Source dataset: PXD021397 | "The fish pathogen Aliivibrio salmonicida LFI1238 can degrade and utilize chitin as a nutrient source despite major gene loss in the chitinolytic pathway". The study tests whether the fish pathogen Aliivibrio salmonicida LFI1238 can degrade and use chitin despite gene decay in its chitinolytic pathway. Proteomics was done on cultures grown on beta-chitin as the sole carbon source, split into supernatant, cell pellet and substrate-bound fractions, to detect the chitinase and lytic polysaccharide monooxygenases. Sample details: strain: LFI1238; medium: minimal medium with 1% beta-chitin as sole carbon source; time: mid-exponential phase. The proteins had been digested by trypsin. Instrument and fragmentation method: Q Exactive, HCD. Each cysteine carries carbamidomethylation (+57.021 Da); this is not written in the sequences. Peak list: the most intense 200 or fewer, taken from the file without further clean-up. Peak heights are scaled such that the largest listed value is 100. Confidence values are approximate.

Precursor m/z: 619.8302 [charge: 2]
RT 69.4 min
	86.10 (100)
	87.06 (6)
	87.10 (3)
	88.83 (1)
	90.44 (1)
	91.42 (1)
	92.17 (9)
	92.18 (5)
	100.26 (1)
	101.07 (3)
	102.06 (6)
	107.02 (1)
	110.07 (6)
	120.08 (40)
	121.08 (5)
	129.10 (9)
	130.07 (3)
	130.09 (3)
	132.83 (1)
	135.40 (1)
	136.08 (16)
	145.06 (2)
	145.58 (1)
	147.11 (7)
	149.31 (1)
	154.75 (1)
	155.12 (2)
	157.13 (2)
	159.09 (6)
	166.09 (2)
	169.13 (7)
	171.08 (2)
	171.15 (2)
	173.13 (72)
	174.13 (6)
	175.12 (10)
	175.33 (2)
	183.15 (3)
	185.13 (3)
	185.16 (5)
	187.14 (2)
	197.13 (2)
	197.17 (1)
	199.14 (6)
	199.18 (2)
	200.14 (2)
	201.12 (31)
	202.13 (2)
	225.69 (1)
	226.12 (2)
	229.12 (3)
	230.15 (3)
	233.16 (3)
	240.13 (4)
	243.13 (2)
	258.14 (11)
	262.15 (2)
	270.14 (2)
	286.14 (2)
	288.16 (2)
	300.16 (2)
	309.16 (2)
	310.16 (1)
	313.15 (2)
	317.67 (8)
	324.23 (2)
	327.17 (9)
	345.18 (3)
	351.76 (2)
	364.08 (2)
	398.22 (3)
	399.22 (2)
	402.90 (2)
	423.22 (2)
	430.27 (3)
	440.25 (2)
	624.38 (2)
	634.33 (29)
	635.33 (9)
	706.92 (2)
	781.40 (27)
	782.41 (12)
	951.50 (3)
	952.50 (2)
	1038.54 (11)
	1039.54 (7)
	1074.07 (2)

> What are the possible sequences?
SLSGIFPQSFR [very high]

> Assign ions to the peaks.
86.10 (imm L/I), 173.13 (a2), 120.08 (imm F), 201.12 (b2), 634.33 (y5), 781.40 (y6), 782.41 (y6 13C), 258.14 (internal-LSG), 1038.54 (y9), 175.12 (y1), 635.33 (y5 13C), 327.17 (b4-H2O), 317.67 (y5^2+), 1039.54 (y9 13C), 174.13 (a2 13C), 121.08 (imm F 13C), 240.13 (internal-LSG-H2O), 87.10 (imm L/I 13C), 345.18 (b4), 101.07 (imm Q), 951.50 (y8), 440.25 (b5-H2O), 226.12 (internal-PQ), 952.50 (y8 13C), 309.16 (y5-NH3^2+), 145.06 (internal-SG), 313.15 (internal-PQS), 288.16 (b3), 270.14 (b3-H2O), 202.13 (b2 13C)

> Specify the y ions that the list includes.
y1, y5, y6, y8 and y9.

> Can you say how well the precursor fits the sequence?
The m/z calculates to 619.8300, so the error is +0.3 ppm.

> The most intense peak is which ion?
The ion at m/z 86.10 is imm L/I, corresponding to the immonium ion of leucine or isoleucine.

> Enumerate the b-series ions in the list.
b2, b3 and b4.